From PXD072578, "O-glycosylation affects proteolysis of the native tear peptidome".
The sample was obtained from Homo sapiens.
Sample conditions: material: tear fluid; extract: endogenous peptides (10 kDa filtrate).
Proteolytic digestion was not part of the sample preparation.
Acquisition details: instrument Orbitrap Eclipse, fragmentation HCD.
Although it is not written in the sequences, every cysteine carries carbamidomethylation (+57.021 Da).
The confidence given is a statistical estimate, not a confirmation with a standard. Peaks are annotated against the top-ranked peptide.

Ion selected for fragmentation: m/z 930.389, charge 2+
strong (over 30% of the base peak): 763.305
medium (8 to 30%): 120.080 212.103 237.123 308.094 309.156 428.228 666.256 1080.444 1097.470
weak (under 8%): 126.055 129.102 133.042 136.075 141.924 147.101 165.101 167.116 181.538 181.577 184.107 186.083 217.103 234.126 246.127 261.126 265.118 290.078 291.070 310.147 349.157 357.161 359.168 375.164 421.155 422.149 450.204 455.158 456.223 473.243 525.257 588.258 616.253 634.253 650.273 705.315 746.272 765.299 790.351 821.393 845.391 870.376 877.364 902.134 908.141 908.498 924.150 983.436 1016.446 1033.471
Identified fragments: y2 (308.09), y3 (455.16), y5 (666.26), y6 (763.31), y7 (877.36), b2 (265.12), b4 (450.20), b8 (983.44), b9 (1097.47), y2-H2O (290.08), y6-NH3 (746.27), b6-H2O (705.32), b9-NH3 (1080.44), a2 (237.12), int NP-CO (184.11), int NP (212.10), int LM(ox) (261.13), int NPP (309.16), int CLM(ox) (421.16), int NFC (422.15), int PPNF (456.22), int PPNFC (616.25), Imm-F (120.08), Imm-C(cam) (133.04), Imm-Y (136.08)
Top hit: TYGQCLM(ox)LNPPNFCE
Assignment confidence: high, 99%
PTMs: oxidation on M7 | Formula: C79H118N20O26S3 | Monoisotopic mass: 1858.7688 Da | Matched intensity: 66% | Bonds covered: 7 of 14 | Source protein: Antileukoproteinase (SLPI, P03973) | Location: 92-106 | Species: Homo sapiens | Precursor neutral mass: 1858.763 Da | Order not shown by the fragments: T1-Y2, G3-Q4, C5-L8, P11-N12, C14-E15